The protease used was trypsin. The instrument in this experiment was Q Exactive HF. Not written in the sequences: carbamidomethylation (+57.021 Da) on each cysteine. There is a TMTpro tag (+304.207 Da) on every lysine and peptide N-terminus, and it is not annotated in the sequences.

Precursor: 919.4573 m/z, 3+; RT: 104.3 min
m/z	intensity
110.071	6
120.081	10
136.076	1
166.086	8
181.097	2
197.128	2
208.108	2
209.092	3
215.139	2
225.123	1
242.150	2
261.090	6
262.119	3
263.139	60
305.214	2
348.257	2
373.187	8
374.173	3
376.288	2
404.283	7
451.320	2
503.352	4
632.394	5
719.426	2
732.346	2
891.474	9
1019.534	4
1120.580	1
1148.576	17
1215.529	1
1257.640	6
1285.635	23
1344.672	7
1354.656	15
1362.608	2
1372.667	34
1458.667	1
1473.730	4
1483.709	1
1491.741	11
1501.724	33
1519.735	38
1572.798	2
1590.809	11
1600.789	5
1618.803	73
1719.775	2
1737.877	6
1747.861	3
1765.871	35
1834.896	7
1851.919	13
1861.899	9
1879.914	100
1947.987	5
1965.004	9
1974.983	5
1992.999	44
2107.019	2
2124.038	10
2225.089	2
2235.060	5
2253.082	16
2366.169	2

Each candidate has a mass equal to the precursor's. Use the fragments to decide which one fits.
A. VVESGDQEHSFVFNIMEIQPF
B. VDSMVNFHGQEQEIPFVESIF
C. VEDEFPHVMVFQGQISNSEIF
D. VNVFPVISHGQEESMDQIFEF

(A)
The b and y ion matches total 19 for A, 2 for B, 4 for C and 2 for D.

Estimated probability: 0.99
Peaks accounted for:
110.071: Imm-H
120.081: Imm-F
166.086: y1
242.150: internal IQ
261.090: internal ME
262.119: internal FN
263.139: y2
305.214: whole tag
373.187: y3-H2O
374.173: y3-NH3
376.288: a1
404.283: b1
503.352: b2
632.394: b3
719.426: b4
891.474: b6
1019.534: b7
1120.580: a8
1148.576: b8
1257.640: a9
1285.635: b9
1344.672: a10
1354.656: b10-H2O
1372.667: b10
1491.741: a11
1501.724: b11-H2O
1519.735: b11
1590.809: a12
1600.789: b12-H2O
1618.803: b12
1737.877: a13
1747.861: b13-H2O
1765.871: b13
1851.919: a14
1861.899: b14-H2O
1879.914: b14
1965.004: a15
1974.983: b15-H2O
1992.999: b15
2107.019: b16-NH3
2124.038: b16
2225.089: a17
2235.060: b17-H2O
2253.082: b17
2366.169: b18